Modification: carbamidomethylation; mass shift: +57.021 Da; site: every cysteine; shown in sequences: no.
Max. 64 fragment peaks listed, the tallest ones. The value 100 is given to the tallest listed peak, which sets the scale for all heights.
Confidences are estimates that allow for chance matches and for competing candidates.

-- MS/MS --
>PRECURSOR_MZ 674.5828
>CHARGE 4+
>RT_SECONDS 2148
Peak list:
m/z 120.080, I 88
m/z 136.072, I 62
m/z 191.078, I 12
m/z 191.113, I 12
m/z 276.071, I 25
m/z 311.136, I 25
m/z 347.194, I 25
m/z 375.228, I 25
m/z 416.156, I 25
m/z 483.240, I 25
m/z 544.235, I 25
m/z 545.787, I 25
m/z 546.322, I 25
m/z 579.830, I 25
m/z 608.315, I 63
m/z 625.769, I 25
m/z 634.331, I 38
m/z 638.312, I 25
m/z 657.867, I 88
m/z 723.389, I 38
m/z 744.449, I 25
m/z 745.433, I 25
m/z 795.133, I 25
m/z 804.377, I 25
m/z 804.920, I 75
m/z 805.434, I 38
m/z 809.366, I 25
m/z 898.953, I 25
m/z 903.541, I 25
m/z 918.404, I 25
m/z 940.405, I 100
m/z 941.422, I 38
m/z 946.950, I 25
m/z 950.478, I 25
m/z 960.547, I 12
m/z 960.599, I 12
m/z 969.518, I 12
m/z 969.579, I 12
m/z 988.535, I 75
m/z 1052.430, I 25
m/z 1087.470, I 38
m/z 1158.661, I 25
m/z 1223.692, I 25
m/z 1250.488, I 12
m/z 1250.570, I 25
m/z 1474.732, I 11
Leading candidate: YDHLPENAFYMVGGIEDVVAKAEK (90%)
Matched intensity: 45%; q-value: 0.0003; Residues whose order the peaks leave open: Y1-H3, L4-A8, V12-G13, G14-I15, E16-D17, A20-K21, A22-K24
Annotated peaks: 120.080 [F immonium]; 347.194 [y3]; 416.156 [b3]; 546.322 [y5]; 579.830 [y11 2+]; 625.769 [b10 2+]; 657.867 [y13 2+]; 723.389 [y14 2+]; 744.449 [y7]; 804.920 [y15 2+]; 940.405 [b8]; 988.535 [y9]; 1087.470 [b9]; 1250.570 [b10]

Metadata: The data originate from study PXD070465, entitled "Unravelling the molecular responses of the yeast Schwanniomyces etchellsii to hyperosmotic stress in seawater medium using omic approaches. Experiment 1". Conditions of this sample: organism: Schwanniomyces etchellsii; strain: CECT 11406; material: yeast cells. Digestion was done with trypsin. MS used: TripleTOF 6600+.